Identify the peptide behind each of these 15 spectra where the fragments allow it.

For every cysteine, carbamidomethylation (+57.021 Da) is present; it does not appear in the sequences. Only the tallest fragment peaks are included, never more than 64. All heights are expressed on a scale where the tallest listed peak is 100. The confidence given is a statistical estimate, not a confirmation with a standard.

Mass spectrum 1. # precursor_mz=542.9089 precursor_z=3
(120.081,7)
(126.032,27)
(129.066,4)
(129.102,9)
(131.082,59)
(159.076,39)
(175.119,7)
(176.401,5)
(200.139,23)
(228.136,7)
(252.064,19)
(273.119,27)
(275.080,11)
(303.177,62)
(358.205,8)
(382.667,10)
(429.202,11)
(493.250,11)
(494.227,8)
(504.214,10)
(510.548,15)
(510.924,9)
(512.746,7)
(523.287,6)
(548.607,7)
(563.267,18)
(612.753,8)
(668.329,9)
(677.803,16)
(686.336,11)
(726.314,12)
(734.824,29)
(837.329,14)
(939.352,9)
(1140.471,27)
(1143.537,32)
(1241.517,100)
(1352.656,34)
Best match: SANLTNESS[+79.9663]PKDQR
P(correct): 0.70
Alternative assignments: SANLTNES[+79.9663]SPKDQR, probability 0.20
Fragment matches, taking the likeliest candidate: y10 (1241.517), y2 (303.177), a2 (131.082), b2 (159.076), y10-98 (1143.537), y12^2 (734.824), b3 (273.119), y9 (1140.471), NL-28 internal (200.139), y11^2 (677.803), y12-17^2 (726.314), y10-17^2 (612.753), NL internal (228.136), y1 (175.119)

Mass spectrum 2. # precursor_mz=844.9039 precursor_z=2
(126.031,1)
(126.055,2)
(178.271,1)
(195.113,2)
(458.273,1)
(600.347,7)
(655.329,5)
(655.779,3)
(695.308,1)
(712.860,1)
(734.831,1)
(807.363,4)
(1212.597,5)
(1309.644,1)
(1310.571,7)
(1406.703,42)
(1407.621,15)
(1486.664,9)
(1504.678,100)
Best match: LAPPPGSSGSAS[+79.9663]PLSQR
P(correct): 0.55
Alternative assignments: LAPPPGSSGS[+79.9663]ASPLSQR, probability 0.15; LAPPPGSS[+79.9663]GSASPLSQR, probability 0.10; LAPPPGS[+79.9663]SGSASPLSQR, probability 0.10
Fragment matches, taking the likeliest candidate: y15 (1504.678), y15-98 (1406.703), y14 (1407.621), y15-18 (1486.664), y5 (600.347), y13 (1310.571), y13-98 (1212.597), y14-98^2 (655.329), PP internal (195.113), y14-98 (1309.644), b5-18 (458.273), y14-18^2 (695.308)

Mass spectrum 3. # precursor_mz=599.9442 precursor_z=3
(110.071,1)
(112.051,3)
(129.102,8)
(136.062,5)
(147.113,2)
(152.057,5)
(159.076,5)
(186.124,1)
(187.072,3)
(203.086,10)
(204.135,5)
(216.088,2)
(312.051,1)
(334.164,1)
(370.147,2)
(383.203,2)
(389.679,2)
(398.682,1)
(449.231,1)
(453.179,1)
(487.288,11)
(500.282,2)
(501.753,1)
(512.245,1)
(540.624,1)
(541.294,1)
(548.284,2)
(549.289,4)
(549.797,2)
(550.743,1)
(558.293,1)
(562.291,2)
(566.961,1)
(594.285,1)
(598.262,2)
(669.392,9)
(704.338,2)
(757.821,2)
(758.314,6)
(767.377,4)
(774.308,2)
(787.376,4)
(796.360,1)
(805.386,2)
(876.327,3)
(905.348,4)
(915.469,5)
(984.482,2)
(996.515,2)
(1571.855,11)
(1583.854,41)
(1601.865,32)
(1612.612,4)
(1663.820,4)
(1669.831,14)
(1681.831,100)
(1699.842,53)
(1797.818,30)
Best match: LDRYSS[+79.9663]TKS[+79.9663]LPSVGK
P(correct): 0.45
Alternative assignments: LDRYS[+79.9663]STKS[+79.9663]LPSVGK, probability 0.40; something else, probability 0.15
Fragment matches, taking the likeliest candidate: precursor (1797.818), y5 (487.288), y7-98 (669.392), y1-18 (129.102), y2 (204.135), y7 (767.377), b7-98 (805.386), y9 (996.515), y1 (147.113), b4 (548.284), b6-98 (704.338), y2-18 (186.124), b9-98^2 (550.743)

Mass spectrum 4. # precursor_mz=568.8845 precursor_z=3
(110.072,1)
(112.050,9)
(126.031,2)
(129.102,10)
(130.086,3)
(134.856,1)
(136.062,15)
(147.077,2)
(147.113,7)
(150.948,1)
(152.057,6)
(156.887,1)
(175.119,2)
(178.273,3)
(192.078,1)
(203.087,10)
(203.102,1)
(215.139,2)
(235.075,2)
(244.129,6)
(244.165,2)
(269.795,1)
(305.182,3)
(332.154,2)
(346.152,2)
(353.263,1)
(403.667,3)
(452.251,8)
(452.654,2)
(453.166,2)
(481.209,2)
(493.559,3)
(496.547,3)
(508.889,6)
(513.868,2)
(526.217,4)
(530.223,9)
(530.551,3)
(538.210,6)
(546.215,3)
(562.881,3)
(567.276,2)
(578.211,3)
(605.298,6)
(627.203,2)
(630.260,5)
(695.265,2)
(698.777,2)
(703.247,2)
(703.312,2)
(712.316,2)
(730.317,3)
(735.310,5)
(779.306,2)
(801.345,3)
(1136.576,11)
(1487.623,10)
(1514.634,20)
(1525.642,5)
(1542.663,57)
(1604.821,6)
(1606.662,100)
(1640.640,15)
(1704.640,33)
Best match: M[+15.9949]SLHS[+79.9663]HDSM[+15.9949]DFSAK
P(correct): 0.90
Alternative assignments: none close
Fragment matches: precursor (1704.640), y1-18 (129.102), y4 (452.251), y1 (147.113), y11-98^2 (630.260), b7-98^2 (403.667), precursor-18^3 (562.881), y3 (305.182), y13-98^2 (730.317), y1-17 (130.086), y7 (801.345), b10-98^2 (578.211), y13^2 (779.306), b12-98^2 (695.265), b2 (235.075), y5 (567.276), y11^3 (453.166), b10^2 (627.203), b7^2 (452.654), b6-98^2 (346.152), imm H (110.072)

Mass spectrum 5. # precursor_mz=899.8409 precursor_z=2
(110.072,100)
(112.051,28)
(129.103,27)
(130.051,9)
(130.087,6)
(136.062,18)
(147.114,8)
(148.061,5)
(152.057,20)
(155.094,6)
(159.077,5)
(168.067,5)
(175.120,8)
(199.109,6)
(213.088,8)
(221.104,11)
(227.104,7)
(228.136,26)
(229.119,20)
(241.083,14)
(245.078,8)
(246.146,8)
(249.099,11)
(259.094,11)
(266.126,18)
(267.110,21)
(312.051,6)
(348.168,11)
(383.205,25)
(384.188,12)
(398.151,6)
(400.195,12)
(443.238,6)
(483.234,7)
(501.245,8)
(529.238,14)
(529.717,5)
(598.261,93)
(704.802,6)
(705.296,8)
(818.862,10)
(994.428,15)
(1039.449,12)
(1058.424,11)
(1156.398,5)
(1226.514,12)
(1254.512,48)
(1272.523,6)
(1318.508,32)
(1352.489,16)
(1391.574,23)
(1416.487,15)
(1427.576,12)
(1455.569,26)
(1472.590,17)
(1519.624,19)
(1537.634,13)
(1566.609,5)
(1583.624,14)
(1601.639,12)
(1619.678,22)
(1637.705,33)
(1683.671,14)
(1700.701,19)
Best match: DAGRES[+79.9663]PTM[+15.9949]DMEHQV
P(correct): 0.95
Alternative assignments: none close
Fragment matches: imm H (110.072), b6-98 (598.261), b12-98 (1318.508), b13-98 (1455.569), y2-18 (228.136), y3 (383.205), y2-17 (229.119), b12-64 (1352.489), b12 (1416.487), b14-98 (1583.624), b5 (529.238), b4 (400.195), y9-64 (1039.449), b10-98 (1058.424), a5 (501.245), y2 (246.146), MEH internal (398.151), a2 (159.077), b10 (1156.398), b10-98^2 (529.717)

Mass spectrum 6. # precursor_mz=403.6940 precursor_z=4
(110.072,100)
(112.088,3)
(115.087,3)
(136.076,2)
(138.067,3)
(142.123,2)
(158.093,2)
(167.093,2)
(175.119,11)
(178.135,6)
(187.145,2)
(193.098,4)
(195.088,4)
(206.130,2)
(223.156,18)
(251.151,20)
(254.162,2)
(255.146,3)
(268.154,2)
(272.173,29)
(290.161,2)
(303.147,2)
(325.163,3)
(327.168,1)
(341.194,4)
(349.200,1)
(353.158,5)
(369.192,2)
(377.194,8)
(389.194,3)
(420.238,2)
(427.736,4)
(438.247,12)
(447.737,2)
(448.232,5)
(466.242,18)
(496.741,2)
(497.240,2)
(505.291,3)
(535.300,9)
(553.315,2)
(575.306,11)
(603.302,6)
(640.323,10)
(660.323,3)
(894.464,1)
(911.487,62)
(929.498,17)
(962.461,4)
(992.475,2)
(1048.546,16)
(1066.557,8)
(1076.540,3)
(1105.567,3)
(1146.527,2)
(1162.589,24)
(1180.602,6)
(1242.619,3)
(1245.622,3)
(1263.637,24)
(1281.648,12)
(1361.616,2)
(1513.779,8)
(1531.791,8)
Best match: HLTGGHGYRPPS[+79.9663]PR
P(correct): 0.99
Alternative assignments: none close
Fragment matches: imm H (110.072), y8-98 (911.487), y2 (272.173), y12-98 (1263.637), y11-98 (1162.589), b2 (251.151), b5 (466.242), a2 (223.156), y9-98 (1048.546), y4-98 (438.247), y1 (175.119), a6 (575.306), y5-98 (535.300), GYR internal (377.194), b6 (603.302), b5-18 (448.232), TGGH internal (353.158), b9-17 (962.461), y7-98^2 (427.736), GH internal (195.088), y3-98 (341.194), imm R-17 (112.088), y10-98 (1105.567), y2-17 (255.146), b7 (660.323), b12-98 (1242.619), b10 (1076.540), imm Y (136.076), y1-17 (158.093), y5-98^2 (268.154), y2-18 (254.162), GH-28 internal (167.093), y9 (1146.527), y12 (1361.616), b9^3 (327.168)

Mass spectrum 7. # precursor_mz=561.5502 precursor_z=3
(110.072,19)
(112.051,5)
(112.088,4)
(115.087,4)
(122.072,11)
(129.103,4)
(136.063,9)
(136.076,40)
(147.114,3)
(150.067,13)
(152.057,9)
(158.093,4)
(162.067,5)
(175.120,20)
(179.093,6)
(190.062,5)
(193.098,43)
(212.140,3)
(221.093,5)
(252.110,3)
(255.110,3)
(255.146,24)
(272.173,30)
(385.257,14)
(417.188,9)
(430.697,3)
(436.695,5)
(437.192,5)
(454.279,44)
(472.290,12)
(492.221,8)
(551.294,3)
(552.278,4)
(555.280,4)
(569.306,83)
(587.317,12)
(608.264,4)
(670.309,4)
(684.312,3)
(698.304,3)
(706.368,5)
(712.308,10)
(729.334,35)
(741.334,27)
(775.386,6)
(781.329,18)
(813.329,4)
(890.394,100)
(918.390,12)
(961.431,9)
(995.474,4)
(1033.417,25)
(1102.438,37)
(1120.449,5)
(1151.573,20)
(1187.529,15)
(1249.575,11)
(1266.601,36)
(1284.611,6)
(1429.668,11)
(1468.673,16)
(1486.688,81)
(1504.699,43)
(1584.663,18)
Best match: GYDRYGS[+79.9663]HDS[+79.9663]LPR
P(correct): 0.99
Alternative assignments: none close
Fragment matches: y5-98 (569.306), y4-98 (454.279), a2 (193.098), imm Y (136.076), y2 (272.173), b9-98 (1033.417), y2-17 (255.146), y1 (175.120), imm H (110.072), b7-98 (781.329), y3 (385.257), b8-98 (918.390), b6 (712.308), b4 (492.221), b2 (221.093), y6-98 (706.368), imm R-17 (112.088), y1-17 (158.093), a6 (684.312)

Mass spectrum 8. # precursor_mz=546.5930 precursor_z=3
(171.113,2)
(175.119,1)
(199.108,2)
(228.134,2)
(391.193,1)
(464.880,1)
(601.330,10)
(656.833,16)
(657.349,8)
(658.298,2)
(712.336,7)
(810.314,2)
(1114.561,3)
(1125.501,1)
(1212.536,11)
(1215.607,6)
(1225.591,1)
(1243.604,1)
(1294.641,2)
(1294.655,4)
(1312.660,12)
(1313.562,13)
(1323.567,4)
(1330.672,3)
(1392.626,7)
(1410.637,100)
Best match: GGIPTSSRNS[+79.9663]PISER
P(correct): 0.90
Alternative assignments: GGIPTSS[+79.9663]RNSPISER, probability 0.10
Fragment matches, taking the likeliest candidate: y12 (1410.637), y12-98^2 (656.833), y12-98 (1312.660), y10 (1212.536), y5 (601.330), y12-18 (1392.626), y11-98 (1215.607), y10-98 (1114.561), b3 (228.134), PT internal (199.108), GI internal (171.113), y3 (391.193), y9 (1125.501), y1 (175.119)

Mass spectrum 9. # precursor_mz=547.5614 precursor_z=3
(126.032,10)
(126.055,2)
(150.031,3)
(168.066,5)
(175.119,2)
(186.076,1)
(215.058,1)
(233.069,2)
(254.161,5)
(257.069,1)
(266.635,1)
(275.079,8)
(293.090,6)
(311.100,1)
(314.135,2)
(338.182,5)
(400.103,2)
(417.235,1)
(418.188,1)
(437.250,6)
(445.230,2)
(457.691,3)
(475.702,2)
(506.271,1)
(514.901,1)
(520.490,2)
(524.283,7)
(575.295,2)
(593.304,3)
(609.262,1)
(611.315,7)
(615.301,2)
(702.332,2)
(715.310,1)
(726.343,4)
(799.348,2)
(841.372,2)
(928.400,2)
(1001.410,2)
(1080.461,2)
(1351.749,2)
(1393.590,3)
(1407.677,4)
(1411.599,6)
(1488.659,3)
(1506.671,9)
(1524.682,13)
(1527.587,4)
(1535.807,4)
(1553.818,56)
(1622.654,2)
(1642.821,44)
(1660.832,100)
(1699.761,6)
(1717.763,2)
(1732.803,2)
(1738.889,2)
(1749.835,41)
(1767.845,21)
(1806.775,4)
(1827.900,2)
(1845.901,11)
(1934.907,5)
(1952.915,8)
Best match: IGHHS[+79.9663]TSDDSSVYR
P(correct): 0.45
Alternative assignments: IGHHST[+79.9663]SDDSSVYR, probability 0.40; something else, probability 0.15
Fragment matches, taking the likeliest candidate: y4 (524.283), y5 (611.315), y3 (437.250), y2 (338.182), y6 (726.343), y13 (1527.587), y5-18 (593.304), b6-98 (615.301), b4 (445.230), y7 (841.372), y8 (928.400), y1 (175.119), b7-98 (702.332), y13-98^2 (715.310), y4-18 (506.271), a4 (417.235), precursor-98^3 (514.901)

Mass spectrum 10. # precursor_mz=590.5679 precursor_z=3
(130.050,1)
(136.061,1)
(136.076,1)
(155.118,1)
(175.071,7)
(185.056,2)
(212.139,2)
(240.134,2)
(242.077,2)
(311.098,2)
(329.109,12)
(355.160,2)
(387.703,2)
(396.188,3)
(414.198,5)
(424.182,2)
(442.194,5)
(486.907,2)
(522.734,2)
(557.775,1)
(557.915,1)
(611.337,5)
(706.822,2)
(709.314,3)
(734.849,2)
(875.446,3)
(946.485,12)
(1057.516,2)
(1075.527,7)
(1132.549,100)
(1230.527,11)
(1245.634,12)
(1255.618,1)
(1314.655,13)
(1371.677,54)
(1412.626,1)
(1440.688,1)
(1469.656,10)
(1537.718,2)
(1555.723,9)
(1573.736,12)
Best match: DSGS[+79.9663]IGEATYPGRGS[+79.9663]R
P(correct): 0.85
Alternative assignments: DS[+79.9663]GSIGEATYPGRGS[+79.9663]R, probability 0.15
Fragment matches, taking the likeliest candidate: y11-98 (1132.549), b4-98 (329.109), y9-98 (946.485), y12-98 (1245.634), y11 (1230.527), y14-98 (1469.656), y10-98 (1075.527), a2 (175.071), y6-98 (611.337), b5-98 (442.194), y6 (709.314), y8-98 (875.446), y13-98^2 (706.822), b3-18 (242.077), y6^2 (355.160), y7-98^2 (387.703), b2-18 (185.056), y9^2 (522.734), imm Y (136.076), y13-98 (1412.626), precursor-98^3 (557.915)

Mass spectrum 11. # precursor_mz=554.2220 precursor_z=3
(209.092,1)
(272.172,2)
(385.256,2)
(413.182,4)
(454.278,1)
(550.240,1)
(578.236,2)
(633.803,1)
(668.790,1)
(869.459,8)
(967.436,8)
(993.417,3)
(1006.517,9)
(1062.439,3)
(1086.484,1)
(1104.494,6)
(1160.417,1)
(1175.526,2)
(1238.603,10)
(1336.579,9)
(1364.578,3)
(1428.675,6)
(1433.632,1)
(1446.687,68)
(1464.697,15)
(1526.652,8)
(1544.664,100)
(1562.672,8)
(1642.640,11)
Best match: EPS[+79.9663]YHGSRDS[+79.9663]LPR
P(correct): 0.75
Alternative assignments: EPS[+79.9663]YHGS[+79.9663]RDSLPR, probability 0.20
Fragment matches, taking the likeliest candidate: y9-98 (1006.517), y11-98 (1336.579), y8 (967.436), y8-98 (869.459), y9 (1104.494), y3 (385.256), y2 (272.172), y11-98^2 (668.790), y12-98 (1433.632), y4-98 (454.278), b2-18 (209.092), y9-18 (1086.484)

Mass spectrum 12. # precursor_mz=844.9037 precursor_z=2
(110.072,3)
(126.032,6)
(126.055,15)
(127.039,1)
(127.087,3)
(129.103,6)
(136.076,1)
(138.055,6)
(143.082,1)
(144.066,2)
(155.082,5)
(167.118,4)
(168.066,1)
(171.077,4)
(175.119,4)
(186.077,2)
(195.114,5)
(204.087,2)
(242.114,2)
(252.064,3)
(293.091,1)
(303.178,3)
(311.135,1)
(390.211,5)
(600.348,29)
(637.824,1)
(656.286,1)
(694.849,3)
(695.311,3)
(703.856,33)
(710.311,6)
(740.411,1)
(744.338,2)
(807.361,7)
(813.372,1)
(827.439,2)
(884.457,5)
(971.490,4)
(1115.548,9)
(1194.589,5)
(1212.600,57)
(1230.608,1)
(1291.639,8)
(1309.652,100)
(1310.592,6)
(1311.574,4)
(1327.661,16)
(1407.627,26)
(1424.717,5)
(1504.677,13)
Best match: LAPPPGSSGSAS[+79.9663]PLSQR
P(correct): 0.90
Alternative assignments: LAPPPGSSGS[+79.9663]ASPLSQR, probability 0.05
Fragment matches, taking the likeliest candidate: y14-98 (1309.652), y13-98 (1212.600), y15-98^2 (703.856), y5 (600.348), y14 (1407.627), y15 (1504.677), y12-98 (1115.548), y9-98 (884.457), PG internal (155.082), y3 (390.211), PP internal (195.114), b2-18 (167.118), y1 (175.119), y10-98 (971.490), PG-28 internal (127.087), y14-18^2 (695.311), y2 (303.178), PGS internal (242.114), y15-17^2 (744.338), y8-98 (827.439), y7-98 (740.411)

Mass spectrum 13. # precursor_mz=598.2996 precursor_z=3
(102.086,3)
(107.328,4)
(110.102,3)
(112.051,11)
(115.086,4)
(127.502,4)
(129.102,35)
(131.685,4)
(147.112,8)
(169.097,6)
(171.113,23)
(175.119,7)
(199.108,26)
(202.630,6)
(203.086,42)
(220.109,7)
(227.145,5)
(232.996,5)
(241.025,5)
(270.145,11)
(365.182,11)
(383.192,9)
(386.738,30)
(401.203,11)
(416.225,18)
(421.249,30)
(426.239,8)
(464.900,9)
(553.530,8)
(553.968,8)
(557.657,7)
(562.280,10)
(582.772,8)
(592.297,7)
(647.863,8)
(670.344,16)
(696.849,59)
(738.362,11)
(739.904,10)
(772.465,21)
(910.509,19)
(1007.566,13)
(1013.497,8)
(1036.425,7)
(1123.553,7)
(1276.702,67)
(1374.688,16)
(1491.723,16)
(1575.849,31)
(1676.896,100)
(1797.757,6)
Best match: TPTTPATPSS[+79.9663]PTGTLKR
P(correct): 0.90
Alternative assignments: none close
Fragment matches: y13^2 (696.849), y8-98^2 (421.249), y7^2 (386.738), b2 (199.108), a2 (171.113), y7 (772.465), b7 (670.344), y13-18 (1374.688), y14-18^2 (738.362), TPA internal (270.145), b4 (401.203), y10^2 (562.280), b4-18 (383.192), y13-98^2 (647.863), y1 (175.119), y10 (1123.553), precursor-18^3 (592.297)

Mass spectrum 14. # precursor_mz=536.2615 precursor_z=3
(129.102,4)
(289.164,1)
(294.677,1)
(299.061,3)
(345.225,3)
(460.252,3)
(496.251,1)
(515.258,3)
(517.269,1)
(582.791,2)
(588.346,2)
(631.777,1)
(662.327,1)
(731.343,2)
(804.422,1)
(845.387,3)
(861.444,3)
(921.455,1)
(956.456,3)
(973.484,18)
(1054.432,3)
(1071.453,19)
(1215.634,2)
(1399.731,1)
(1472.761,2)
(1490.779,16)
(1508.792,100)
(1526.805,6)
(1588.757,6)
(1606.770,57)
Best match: HRLS[+79.9663]TAGSEKDLGR
P(correct): 0.85
Alternative assignments: something else, probability 0.15
Fragment matches: precursor (1606.770), y4 (460.252), y8 (861.444), y3 (345.225), y5 (588.346), b11-98^2 (582.791), y12-98 (1215.634), y5^2 (294.677), b5-98^2 (289.164), y7 (804.422), y10^2 (517.269), b11^2 (631.777), b9-98 (921.455)

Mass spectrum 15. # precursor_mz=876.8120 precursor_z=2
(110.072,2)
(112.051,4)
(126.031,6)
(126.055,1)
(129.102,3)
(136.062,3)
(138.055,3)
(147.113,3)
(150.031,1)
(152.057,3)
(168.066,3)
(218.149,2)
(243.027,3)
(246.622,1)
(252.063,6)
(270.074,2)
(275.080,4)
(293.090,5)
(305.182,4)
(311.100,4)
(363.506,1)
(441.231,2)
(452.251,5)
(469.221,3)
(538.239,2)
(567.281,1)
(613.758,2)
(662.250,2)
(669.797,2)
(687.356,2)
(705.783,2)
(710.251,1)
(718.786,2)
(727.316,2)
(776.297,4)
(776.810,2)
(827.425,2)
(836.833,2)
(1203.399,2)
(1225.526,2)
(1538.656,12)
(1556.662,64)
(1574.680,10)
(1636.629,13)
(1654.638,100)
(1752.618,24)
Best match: MSLHS[+79.9663]HDS[+79.9663]MDFSAK
P(correct): 0.90
Alternative assignments: none close
Fragment matches: precursor (1752.618), y4 (452.251), y3 (305.182), y1-18 (129.102), b4 (469.221), y1 (147.113), y2 (218.149), b10-98 (1203.399), y11-98^2 (662.250), b5-98 (538.239), y12-98^2 (718.786), a4 (441.231), imm H (110.072), y5 (567.281)

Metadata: The sample comes from Exaiptasia diaphana. Phosphoproteomics of the sea anemone Aiptasia comparing aposymbiotic (symbiont-free) and symbiotic anemones. Enzyme: trypsin. Processing: isotope clusters collapsed and converted to charge 1; other peaks left as measured.